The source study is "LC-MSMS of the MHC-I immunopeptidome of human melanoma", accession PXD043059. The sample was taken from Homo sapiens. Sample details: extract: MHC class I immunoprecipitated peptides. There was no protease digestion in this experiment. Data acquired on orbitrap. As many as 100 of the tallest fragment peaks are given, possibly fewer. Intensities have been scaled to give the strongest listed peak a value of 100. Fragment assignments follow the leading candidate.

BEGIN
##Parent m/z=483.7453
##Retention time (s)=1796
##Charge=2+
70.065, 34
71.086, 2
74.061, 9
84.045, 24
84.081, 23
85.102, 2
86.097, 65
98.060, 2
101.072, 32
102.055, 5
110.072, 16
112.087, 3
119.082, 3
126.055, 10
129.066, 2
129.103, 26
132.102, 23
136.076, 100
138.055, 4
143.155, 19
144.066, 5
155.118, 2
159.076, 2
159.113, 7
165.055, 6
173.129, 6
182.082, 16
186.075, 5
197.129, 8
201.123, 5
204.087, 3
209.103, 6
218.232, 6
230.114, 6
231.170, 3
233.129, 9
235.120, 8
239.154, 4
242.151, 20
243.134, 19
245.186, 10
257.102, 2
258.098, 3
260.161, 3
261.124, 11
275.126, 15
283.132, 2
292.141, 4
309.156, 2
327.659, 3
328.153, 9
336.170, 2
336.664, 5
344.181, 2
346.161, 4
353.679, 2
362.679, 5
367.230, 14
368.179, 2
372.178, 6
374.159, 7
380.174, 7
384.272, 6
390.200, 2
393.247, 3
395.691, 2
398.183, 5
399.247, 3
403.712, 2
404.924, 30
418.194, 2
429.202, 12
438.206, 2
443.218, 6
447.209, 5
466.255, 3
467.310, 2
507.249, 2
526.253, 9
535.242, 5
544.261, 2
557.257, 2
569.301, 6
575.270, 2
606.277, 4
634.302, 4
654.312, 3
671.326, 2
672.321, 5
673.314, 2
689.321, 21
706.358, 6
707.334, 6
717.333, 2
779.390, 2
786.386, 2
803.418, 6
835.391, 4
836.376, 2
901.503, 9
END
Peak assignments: 132.102 -> y1 +L; 260.161 -> y2 +Q; 569.301 -> y5 +HAT; 706.358 -> y6 +H; 353.679 -> y6^2; 803.418 -> y7 +P; 261.124 -> b2 +YP; 398.183 -> b3 +H; 535.242 -> b4 +H; 606.277 -> b5 +A; 707.334 -> b6 +T; 835.391 -> b7 +Q; 418.194 -> b7^2; 242.151 -> y2-18; 243.134 -> y2-17; 344.181 -> y3-17; 786.386 -> y7-17; 380.174 -> b3-18; 689.321 -> b6-18; 233.129 -> a2; 507.249 -> a4; 209.103 -> internal HA; 230.114 -> internal TQ; 235.120 -> internal PH; 275.126 -> internal HH; 346.161 -> internal HHA; 372.178 -> internal PHH; 443.218 -> internal PHHA; 447.209 -> internal HHAT; 544.261 -> internal PHHAT; 672.321 -> internal PHHATQ; 70.065 -> immonium P; 74.061 -> immonium T; 84.045 -> immonium Q-17; 86.097 -> immonium L/I; 101.072 -> immonium Q; 110.072 -> immonium H; 136.076 -> immonium Y
Candidate peptides:
1) YPHHATQL, probability 99%
PTMs: none | Theoretical neutral mass: 965.4719 Da | Mass error: +4.3 ppm | Backbone bonds with an ion: 7 of 7 | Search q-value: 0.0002 | Species: Homo sapiens | Neutral mass: 965.476 Da